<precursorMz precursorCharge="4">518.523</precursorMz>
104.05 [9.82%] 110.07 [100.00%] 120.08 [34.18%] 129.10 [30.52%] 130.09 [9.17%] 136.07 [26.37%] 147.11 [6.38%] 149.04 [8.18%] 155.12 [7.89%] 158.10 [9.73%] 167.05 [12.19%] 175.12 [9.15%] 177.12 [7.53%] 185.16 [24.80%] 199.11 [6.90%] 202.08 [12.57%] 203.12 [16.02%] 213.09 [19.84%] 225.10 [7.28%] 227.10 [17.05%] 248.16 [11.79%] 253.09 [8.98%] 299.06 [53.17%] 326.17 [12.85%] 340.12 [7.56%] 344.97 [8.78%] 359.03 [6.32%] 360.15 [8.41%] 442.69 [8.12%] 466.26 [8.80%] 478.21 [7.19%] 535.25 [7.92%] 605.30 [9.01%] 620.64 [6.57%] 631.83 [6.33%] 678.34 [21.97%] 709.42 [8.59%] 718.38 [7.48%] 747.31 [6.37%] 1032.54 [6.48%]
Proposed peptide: VLYSHDMLHALLPDFATK (uncertain)
Neutral mass: 2070.063 Da
Fragment matches:
104.05 [9.82%](imm(M)) 110.07 [100.00%](imm(H)) 120.08 [34.18%](imm(F)) 129.10 [30.52%](y1-H2O+) 130.09 [9.17%](y1-NH3+) 136.07 [26.37%](imm(Y)) 147.11 [6.38%](y1+) 149.04 [8.18%](none) 155.12 [7.89%](none) 158.10 [9.73%](none) 167.05 [12.19%](none) 175.12 [9.15%](none) 177.12 [7.53%](none) 185.16 [24.80%](a2+) 199.11 [6.90%](none) 202.08 [12.57%](none) 203.12 [16.02%](none) 213.09 [19.84%](internal PD) 225.10 [7.28%](internal SH) 227.10 [17.05%](none) 248.16 [11.79%](y2+) 253.09 [8.98%](internal HD) 299.06 [53.17%](none) 326.17 [12.85%](none) 340.12 [7.56%](internal SHD) 344.97 [8.78%](none) 359.03 [6.32%](none) 360.15 [8.41%](internal PDF) 442.69 [8.12%](none) 466.26 [8.80%](y4+) 478.21 [7.19%](none) 535.25 [7.92%](none) 605.30 [9.01%](none) 620.64 [6.57%](none) 631.83 [6.33%](b11-H2O++) 678.34 [21.97%](y6+) 709.42 [8.59%](none) 718.38 [7.48%](none) 747.31 [6.37%](none) 1032.54 [6.48%](none)

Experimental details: Species sampled: Brugia malayi. Digested with trypsin. Acquired on Q Exactive with HCD.